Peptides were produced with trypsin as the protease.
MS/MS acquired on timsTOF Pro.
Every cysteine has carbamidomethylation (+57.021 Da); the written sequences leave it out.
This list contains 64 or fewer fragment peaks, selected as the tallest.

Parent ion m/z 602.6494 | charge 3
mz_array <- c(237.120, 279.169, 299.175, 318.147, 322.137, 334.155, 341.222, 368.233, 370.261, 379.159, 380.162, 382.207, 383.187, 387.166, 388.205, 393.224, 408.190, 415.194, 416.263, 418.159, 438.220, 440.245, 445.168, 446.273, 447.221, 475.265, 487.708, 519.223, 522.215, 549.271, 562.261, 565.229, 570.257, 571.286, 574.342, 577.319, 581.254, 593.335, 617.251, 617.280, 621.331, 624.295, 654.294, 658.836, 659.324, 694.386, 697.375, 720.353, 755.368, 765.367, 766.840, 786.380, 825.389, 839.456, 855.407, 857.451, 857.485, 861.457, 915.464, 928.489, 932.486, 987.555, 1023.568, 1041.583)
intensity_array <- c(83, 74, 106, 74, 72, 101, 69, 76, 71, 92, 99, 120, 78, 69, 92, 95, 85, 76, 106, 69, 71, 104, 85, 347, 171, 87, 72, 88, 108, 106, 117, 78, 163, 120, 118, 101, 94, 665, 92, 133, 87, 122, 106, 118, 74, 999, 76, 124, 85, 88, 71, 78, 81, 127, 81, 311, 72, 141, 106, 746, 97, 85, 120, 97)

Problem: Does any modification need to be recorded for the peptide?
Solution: No modifications to list.

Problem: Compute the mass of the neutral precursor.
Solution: In daltons, 1804.926, from (m/z − 1.00728) × 3.

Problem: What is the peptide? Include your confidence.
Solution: NTYTTALLAYTFSLAR
Certainty: 99%
Alternative assignments: none close

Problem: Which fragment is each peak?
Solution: 379.159 -> b(3) | 446.273 -> y(4) | 581.254 -> b(5) | 593.335 -> y(5) | 694.386 -> y(6) | 765.367 -> b(7) | 839.456 -> y(7)-H2O | 857.451 -> y(7) | 928.489 -> y(8) | 932.486 -> b(9)-NH3 | 1023.568 -> y(9)-H2O | 1041.583 -> y(9)

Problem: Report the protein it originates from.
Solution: Alpha-2-macroglobulin-like isoform X1 (LOC113115110, A0A6P6QXQ1, Carassius auratus), residues 1171 to 1186; number of other genes with the same peptide: 34.

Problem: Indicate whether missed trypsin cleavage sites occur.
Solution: Zero.